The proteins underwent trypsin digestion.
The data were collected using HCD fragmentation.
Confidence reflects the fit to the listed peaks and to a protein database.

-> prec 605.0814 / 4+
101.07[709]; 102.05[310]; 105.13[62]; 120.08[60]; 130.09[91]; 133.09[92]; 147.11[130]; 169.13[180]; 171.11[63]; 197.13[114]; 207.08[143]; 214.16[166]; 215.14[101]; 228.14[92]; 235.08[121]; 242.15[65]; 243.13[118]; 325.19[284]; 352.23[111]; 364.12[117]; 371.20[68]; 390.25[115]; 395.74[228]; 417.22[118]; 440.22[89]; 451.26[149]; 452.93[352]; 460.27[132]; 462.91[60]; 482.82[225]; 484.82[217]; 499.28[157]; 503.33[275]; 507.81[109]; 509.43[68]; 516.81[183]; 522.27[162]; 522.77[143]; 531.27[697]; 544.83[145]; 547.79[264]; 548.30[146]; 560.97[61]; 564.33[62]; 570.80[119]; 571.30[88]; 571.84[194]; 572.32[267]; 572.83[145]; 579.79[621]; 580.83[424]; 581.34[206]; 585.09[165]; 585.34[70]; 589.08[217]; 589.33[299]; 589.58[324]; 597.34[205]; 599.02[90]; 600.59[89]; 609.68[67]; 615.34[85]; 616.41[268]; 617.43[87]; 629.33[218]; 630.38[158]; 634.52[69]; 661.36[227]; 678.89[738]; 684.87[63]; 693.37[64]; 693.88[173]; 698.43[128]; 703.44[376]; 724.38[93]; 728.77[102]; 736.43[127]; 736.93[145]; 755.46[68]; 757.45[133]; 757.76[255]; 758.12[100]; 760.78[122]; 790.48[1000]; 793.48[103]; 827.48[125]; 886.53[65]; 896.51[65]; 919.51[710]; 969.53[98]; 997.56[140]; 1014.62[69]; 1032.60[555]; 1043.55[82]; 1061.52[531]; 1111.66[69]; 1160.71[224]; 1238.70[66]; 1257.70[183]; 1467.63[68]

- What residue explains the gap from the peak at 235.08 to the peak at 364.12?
  It works out to 129.04, which fits glutamate (E) (residue mass 129.04).

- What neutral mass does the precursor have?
  It comes to 2416.296 Da, via (m/z − 1.00728) × 4.

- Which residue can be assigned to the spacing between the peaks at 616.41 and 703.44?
  Subtraction gives 87.03, which matches the residue mass of serine (S) (87.03).

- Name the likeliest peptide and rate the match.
  M(ox)SELRVTLDPVQLESSLLRSK (prob. 99%)

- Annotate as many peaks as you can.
  147.11 = y1 +K, 390.25 = y3 +RS, 503.33 = y4 +L, 616.41 = y5 +L, 703.44 = y6 +S, 352.23 = y6²⁺, 790.48 = y7 +S, 395.74 = y7²⁺, 919.51 = y8 +E, 460.27 = y8²⁺, 1032.60 = y9 +L, 516.81 = y9²⁺, 580.83 = y10²⁺ +Q, 630.38 = y11²⁺ +V, 678.89 = y12²⁺ +P, 452.93 = y12³⁺, 235.08 = b2 +M(ox)S, 364.12 = b3 +E, 417.22 = b7²⁺, 1061.52 = b9 +LD, 531.27 = b9²⁺, 579.79 = b10²⁺ +P, 629.33 = b11²⁺ +V, 693.37 = b12²⁺ +Q, 130.09 = y1-NH3, 451.26 = y8-H2O²⁺, 507.81 = y9-H2O²⁺, 571.84 = y10-H2O²⁺, 572.32 = y10-NH3²⁺, 207.08 = a2, 589.08 = p-CH4SO⁴⁺, 600.59 = p-H2O⁴⁺, 169.13 = internal PV-CO, 197.13 = internal PV, 214.16 = internal QL-CO, 215.14 = internal TL, 242.15 = internal QL, 243.13 = internal EL, 325.19 = internal PVQ, 440.22 = internal DPVQ, 101.07 = immonium Q, 102.05 = immonium E, 589.33 = p-CH4SO⁴⁺+i, 589.58 = p-CH4SO⁴⁺+2i

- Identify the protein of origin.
  Microtubule-actin cross-linking factor 1, isoforms 1/2/3/4/5 (MACF1, Q9UPN3), residues 4931 to 4951.

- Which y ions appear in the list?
  y1, y3, y4, y5, y6, y7, y8, y9, y10, y11 and y12.

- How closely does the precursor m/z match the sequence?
  From the calculated m/z, 605.0822, an error of -1.3 ppm follows.